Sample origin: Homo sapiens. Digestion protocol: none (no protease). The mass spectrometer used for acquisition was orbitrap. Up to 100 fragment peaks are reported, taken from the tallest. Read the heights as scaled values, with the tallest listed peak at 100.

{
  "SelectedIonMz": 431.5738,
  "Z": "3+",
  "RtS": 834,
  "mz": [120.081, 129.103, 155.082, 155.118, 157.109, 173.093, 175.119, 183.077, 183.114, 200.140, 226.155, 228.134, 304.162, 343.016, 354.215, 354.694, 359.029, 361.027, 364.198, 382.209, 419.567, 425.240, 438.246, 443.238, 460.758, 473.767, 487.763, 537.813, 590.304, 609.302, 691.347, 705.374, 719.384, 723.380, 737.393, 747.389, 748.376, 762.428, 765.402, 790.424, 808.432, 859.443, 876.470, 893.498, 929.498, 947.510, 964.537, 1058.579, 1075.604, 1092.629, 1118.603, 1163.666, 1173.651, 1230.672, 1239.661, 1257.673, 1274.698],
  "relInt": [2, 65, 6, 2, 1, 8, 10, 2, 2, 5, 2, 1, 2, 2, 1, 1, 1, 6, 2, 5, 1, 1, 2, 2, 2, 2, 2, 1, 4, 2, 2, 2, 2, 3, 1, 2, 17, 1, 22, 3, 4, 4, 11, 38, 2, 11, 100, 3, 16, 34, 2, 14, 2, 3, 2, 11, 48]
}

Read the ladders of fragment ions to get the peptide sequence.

Precursor (3+) at m/z 431.5738: neutral mass 1291.700 Da.

y series, read from the C-terminus, starting from water plus a proton (19.018):
y1 175.119: +156.101 = R
y2 304.162: +129.043 = E
y? 765.402: +461.240 = a gap that this step does not resolve
y? 893.498: +128.096 = K
y? 964.537: +71.039 = A
y? 1092.629: +128.092 = K
y? 1163.666: +71.037 = A
MH+ - last y ion: 129.04 = E

Reading, N- to C-terminus: EAKAK{461.240}ER (unresolved stretches are given as masses).

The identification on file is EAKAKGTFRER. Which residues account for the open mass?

- GTFR: calculated 461.239, observed 461.240
Its calculated mass is 1291.700 Da, and the precursor gives 1291.700.

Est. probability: 99%
Assignments: 175.12 [y1+ +R]; 304.16 [y2+ +E]; 354.69 [y5++ +TFR]; 765.40 [y6+ +G]; 893.50 [y7+ +K]; 964.54 [y8+ +A]; 1092.63 [y9+ +K]; 1163.67 [y10+ +A]; 1118.60 [b10+]; 157.11 [y1-H2O+]; 443.24 [y3-NH3+]; 590.30 [y4-NH3+]; 691.35 [y5-NH3+]; 747.39 [y6-H2O+]; 748.38 [y6-NH3+]; 876.47 [y7-NH3+]; 438.25 [y7-H2O++]; 947.51 [y8-NH3+]; 473.77 [y8-H2O++]; 1075.60 [y9-NH3+]; 537.81 [y9-H2O++]; 183.08 [b2-H2O+]; 382.21 [b4-H2O+]; 173.09 [a2+]; 200.14 [internal-AK]; 120.08 [imm F]